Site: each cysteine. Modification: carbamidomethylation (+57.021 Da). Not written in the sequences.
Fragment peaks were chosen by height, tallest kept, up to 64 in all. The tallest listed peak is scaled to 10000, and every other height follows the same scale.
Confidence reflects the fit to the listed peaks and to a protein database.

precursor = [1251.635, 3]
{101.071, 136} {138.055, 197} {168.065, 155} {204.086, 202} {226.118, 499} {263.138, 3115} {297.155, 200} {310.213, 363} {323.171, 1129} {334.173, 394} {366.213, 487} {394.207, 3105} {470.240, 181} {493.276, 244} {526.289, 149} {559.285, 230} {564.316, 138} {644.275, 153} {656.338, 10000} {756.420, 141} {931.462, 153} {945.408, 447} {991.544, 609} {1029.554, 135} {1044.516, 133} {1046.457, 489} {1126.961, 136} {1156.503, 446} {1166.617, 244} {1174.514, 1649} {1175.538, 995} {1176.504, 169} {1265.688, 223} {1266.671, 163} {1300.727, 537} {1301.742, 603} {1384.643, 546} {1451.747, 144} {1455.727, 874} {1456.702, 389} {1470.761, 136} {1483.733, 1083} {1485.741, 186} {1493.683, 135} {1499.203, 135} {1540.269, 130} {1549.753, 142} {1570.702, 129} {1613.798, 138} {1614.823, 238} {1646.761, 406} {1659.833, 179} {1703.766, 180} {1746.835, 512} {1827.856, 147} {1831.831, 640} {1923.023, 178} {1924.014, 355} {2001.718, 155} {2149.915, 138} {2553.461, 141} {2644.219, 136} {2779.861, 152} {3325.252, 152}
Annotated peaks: 101.07 imm(Q), 226.12 int(QP), 263.14 y2, 297.16 int(PQA), 310.21 int(PIV), 323.17 int(PPQ), 334.17 y3, 394.21 int(PPQA), 470.24 int(PQLM), 559.29 y5, 644.28 b5, 656.34 y6, 945.41 b8, 1046.46 b9, 1156.50 b10-H2O, 1166.62 y12, 1174.51 b10, 1384.64 b12, 1455.73 a13, 1483.73 b13, 1540.27 b29-NH3(2+), 1646.76 b14, 1831.83 b16
Rank 1: KEEEQATETQPIVYGQPQLMLTAGPSVAVPPQAPF picked at isotope +1 (90%)
Elemental formula: C168H263N41O54S
Calculated monoisotopic mass: 3750.8815 Da
Explained intensity: 73%
Neutral mass: 3751.883 Da (M+1 peak)

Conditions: Sample species: Homo sapiens. Recorded for this sample: fraction: 02. Ions fragmented via HCD.